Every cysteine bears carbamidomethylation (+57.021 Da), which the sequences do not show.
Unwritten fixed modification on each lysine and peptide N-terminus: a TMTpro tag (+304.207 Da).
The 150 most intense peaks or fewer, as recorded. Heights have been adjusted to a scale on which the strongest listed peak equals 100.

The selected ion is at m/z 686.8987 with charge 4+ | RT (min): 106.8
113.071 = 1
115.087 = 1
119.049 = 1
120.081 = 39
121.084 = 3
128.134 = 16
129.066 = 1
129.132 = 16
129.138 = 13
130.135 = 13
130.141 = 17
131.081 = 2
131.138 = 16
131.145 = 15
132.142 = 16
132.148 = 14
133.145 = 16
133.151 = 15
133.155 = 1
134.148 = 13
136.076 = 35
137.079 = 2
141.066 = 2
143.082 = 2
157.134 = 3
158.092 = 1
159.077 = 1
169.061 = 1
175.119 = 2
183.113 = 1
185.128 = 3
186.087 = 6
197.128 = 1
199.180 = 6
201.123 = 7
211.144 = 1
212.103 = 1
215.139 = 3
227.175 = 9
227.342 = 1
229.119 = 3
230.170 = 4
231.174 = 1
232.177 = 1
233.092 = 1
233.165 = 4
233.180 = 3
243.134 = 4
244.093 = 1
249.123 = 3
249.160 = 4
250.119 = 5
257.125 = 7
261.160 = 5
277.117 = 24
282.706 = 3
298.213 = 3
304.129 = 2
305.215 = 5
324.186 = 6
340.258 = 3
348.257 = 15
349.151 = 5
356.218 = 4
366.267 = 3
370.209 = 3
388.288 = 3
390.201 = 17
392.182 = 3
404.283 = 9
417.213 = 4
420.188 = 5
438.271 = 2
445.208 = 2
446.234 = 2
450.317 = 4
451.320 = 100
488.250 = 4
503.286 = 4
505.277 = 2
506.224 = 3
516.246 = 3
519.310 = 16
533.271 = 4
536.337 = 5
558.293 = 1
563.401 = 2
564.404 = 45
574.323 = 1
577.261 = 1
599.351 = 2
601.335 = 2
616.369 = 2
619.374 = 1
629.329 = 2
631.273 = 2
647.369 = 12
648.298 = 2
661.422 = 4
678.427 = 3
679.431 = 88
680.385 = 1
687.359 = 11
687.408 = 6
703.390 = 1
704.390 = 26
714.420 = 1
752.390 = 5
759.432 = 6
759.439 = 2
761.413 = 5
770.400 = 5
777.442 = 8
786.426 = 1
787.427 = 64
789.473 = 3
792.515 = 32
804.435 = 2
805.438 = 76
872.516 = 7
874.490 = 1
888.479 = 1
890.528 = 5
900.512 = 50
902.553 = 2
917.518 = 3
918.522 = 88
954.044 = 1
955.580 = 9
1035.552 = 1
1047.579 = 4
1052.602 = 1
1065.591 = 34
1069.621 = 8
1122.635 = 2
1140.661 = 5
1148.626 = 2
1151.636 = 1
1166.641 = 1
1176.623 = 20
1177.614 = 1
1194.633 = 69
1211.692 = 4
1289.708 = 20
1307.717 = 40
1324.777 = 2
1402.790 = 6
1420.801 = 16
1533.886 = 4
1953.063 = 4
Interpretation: VDQGTLFELILAANYLDIK
Certainty: 99%
PTMs: only the fixed ones; Precursor error: -0.0 ppm; Explained intensity: 88%; Backbone bonds with an ion: 18 of 18
Labelled peaks:
- 451.320: y1
- 918.522: b6
- 679.431: y3
- 805.438: b5
- 1194.633: b8
- 787.427: b5-H2O
- 900.512: b6-H2O
- 564.404: y2
- 1307.717: b9
- 120.081: imm. F
- 136.076: imm. Y
- 1065.591: b7
- 792.515: y4
- 704.390: b4
- 277.117: FE internal
- 1176.623: b8-H2O
- 1289.708: b9-H2O
- 130.141: reporter
- 390.201: LFE internal
- 132.142: reporter
- 1420.801: b10
- 128.134: reporter
- 131.138: reporter
- 519.310: b2
- 129.132: reporter
- 133.145: reporter
- 133.151: reporter
- 131.145: reporter
- 132.148: reporter
- 129.138: reporter
- 130.135: reporter
- 134.148: reporter
- 647.369: b3
- 955.580: y5
- 227.175: LI internal
- 404.283: b1
- 1069.621: y6
- 777.442: a5
- 257.125: AAN internal
- 201.123: LD-CO internal
- 199.180: LI-CO internal
- 186.087: QG internal
- 1402.790: b10-H2O
- 305.215: intact tag
- 1140.661: y7
- 261.160: LF internal
- 890.528: a6
- 349.151: ANY internal
- 420.188: AANY internal
- 243.134: EL internal
- 503.286: LFEL internal
- 1953.063: b15
- 1211.692: y8
- 1533.886: b11
- 233.165: LF-CO internal
- 1047.579: b7-H2O
- 356.218: ELI internal
- 661.422: y3-H2O
- 370.209: LAAN internal
- 185.128: LA internal
- 249.123: FE-CO internal
- 392.182: YLD internal
- 229.119: LD internal
- 121.084: imm. F iso1
- 215.139: TL internal
- 282.706: y2++
- 298.213: ILA internal
- 157.134: LA-CO internal
- 340.258: LIL internal
- 506.224: NYLD internal
- 1324.777: y9
- 143.082: AA internal
- 141.066: GT-H2O internal
- 137.079: imm. Y iso1
- 131.081: GT-CO internal
- 1166.641: a8
- 115.087: AA-CO internal
- 197.128: TL-H2O internal
- 619.374: a3
- 244.093: DQ internal
- 133.155: reporter
- 158.092: QG-CO internal
- 1052.602: y6-NH3
- 159.077: GT internal

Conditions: organism=Rattus norvegicus. Conditions of this sample: material: hippocampus; time: aged (70 weeks old at start); tmt mix: ethanol gavage and water gavage rats; fraction: 15. The protease here was trypsin. Note that the instrument was Q Exactive HF.